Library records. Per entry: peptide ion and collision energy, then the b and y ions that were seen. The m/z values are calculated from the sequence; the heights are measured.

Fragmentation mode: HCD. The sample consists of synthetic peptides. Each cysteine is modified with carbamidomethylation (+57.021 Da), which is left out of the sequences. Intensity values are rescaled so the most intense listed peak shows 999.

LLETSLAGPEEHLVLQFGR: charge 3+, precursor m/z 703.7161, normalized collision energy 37
175.119	611	y1
227.175	923	b2
232.140	191	y2
356.218	162	b3
379.209	321	y3
457.266	50	b4
485.285	170	y8 2+
507.267	445	y4
614.328	54	y10 2+
620.352	804	y5
662.854	535	y11 2+
691.365	872	y12 2+
719.420	999	y6
726.883	665	y13 2+
783.425	191	y14 2+
826.941	137	y15 2+
832.504	930	y7
877.465	211	y16 2+
882.493	61	b9
939.504	74	b17 2+
969.563	767	y8
1098.605	287	y9
1227.648	128	y10
1324.701	325	y11
1381.722	477	y12
1452.759	294	y13

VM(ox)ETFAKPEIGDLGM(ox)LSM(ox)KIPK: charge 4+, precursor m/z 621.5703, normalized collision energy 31
147.113	154	y1
244.166	999	y2
247.111	486	b2
357.250	69	y3
360.210	46	y6 2+
376.154	120	b3
416.752	40	y7 2+
477.201	72	b4
490.269	32	y8 2+
518.780	81	y9 2+
554.293	312	y15 3+
575.322	165	y10 2+
610.305	35	b11 2+
624.270	43	b5
632.380	37	y5
632.836	56	y11 2+
661.346	157	y12 2+
667.818	60	b12 2+
669.693	102	y18 3+
703.376	265	y19 3+
717.888	138	y13 2+
719.412	294	y6
746.390	560	y20 3+
752.871	70	b14 2+
782.410	66	y14 2+
795.402	301	y21 3+
830.936	414	y15 2+
1004.036	47	y18 2+
1036.553	58	y9

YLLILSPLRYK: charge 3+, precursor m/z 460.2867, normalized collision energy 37
147.113	40	y1
277.155	404	b2
310.176	40	y2
338.711	388	y5 2+
382.227	135	y6 2+
390.239	119	b3
438.769	35	y7 2+
466.277	76	y3
495.311	21	y8 2+
503.323	17	b4
551.853	9	y9 2+
579.361	163	y4
676.414	870	y5
703.439	7	b6
763.446	977	y6
876.530	999	y7
989.614	157	y8
1102.698	10	y9

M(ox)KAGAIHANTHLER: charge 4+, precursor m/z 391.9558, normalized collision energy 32
175.119	303	y1
209.126	42	y3 2+
238.120	26	b5 2+
276.138	82	b2
277.656	175	y4 2+
294.662	97	b6 2+
304.157	293	b9 3+
304.162	293	y2
326.502	711	y8 3+
328.180	131	y5 2+
363.192	63	b7 2+
364.197	131	y9 3+
385.201	114	y6 2+
387.876	74	y10 3+
398.710	34	b8 2+
404.196	44	b4
406.883	294	y11 3+
417.246	808	y3
420.720	656	y7 2+
421.221	238	b12 3+
430.562	514	y12 3+
455.732	59	b9 2+
473.260	66	y13 3+
475.233	212	b5
489.249	999	y8 2+
506.256	41	b10 2+
545.791	124	y9 2+
554.305	214	y4
581.310	64	y10 2+
588.317	129	b6
609.821	218	y11 2+
645.339	65	y12 2+
655.352	151	y5
769.395	222	y6
840.432	224	y7
977.491	43	y8

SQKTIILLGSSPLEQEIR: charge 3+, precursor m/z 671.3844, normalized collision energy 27
175.119	73	y1
216.098	54	b2
288.203	66	y2
336.208	24	b6 2+
344.193	15	b3
392.750	105	b7 2+
417.246	28	y3
442.745	659	y7 2+
445.241	20	b4
449.292	84	b8 2+
477.803	67	b9 2+
486.261	117	y8 2+
521.319	21	b10 2+
529.777	15	y9 2+
545.304	97	y4
558.325	58	b5
614.830	50	y11 2+
671.372	726	y12 2+
674.347	180	y5
784.493	394	b7
787.431	102	y6
884.484	999	y7
897.577	108	b8
954.598	66	b9
971.516	151	y8
1041.630	33	b10
1058.548	131	y9
1115.569	330	y10
1128.662	35	b11
1228.653	55	y11

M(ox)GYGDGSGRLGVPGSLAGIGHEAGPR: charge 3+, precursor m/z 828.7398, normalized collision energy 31
175.119	48	y1
205.064	373	b2
272.172	32	y2
329.193	115	y3
333.670	180	y6 2+
362.180	232	y7 2+
368.127	443	b3
400.230	300	y4
418.722	92	y8 2+
425.149	61	b4
447.233	246	y9 2+
449.180	33	b9 2+
482.752	320	y10 2+
505.722	19	b10 2+
529.273	216	y5
534.232	111	b11 2+
539.294	109	y11 2+
540.176	121	b5
582.810	49	y12 2+
583.767	175	b12 2+
611.320	41	y13 2+
632.293	33	b13 2+
659.847	966	y14 2+
666.332	242	y6
704.320	173	b15 2+
709.381	22	y15 2+
723.353	969	y7
796.380	89	b17 2+
824.891	113	b18 2+
836.437	213	y8
881.433	28	b19 2+
893.459	999	y9
897.352	19	b9
900.995	87	y19 2+
944.511	53	y20 2+
964.496	671	y10
973.022	458	y21 2+
1010.436	25	b10
1030.535	182	y22 2+
1059.046	764	y23 2+
1067.458	77	b11
1077.580	136	y11
1140.578	203	y24 2+
1164.612	60	y12
1166.526	716	b12
1169.088	135	y25 2+
1221.633	116	y13
1318.686	347	y14
1648.775	27	b18

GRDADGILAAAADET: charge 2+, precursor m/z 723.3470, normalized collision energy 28
120.066	87	y1
249.108	189	y2
343.167	21	b7 2+
364.135	162	y3
399.709	258	b8 2+
435.172	121	y4
435.227	831	b9 2+
470.746	999	b10 2+
506.265	453	b11 2+
515.221	306	b5
541.783	103	b12 2+
572.242	60	b6
577.246	142	y6
599.297	105	b13 2+
648.284	82	y7
663.818	31	b14 2+
685.326	510	b7
761.368	65	y8
798.410	608	b8
869.448	719	b9
940.485	750	b10
1011.522	614	b11
1082.559	449	b12
1197.586	369	b13
1326.628	41	b14